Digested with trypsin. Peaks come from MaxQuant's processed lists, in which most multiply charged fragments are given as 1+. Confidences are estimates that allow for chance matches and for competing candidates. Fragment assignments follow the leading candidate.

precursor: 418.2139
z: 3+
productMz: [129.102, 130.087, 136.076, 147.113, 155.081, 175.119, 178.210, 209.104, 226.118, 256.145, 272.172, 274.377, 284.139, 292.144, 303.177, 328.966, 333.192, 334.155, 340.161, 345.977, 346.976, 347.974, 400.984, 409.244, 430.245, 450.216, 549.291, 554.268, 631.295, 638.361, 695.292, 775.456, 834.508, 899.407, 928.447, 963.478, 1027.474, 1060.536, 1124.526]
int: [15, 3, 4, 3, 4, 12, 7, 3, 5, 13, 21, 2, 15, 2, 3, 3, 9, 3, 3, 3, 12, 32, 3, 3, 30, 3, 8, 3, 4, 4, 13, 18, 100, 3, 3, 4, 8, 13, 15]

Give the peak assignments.
y1+ at 147.113, y2+ at 333.192, y3+ at 430.245, y7+ at 899.407, y7++ at 450.216, y9+ at 1027.474, y10+ at 1124.526, y1-H2O+ at 129.102, y1-NH3+ at 130.087, y4-H2O+ at 549.291, y9-CH4SO+ at 963.478, y10-CH4SO+ at 1060.536, b5-NH3++ at 226.118

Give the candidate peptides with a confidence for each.
KPGANM(ox)AHPWK
Estimated confidence: confident, 99%

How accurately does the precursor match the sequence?
That is an error of +1.3 ppm, since the calculated m/z is 418.2134.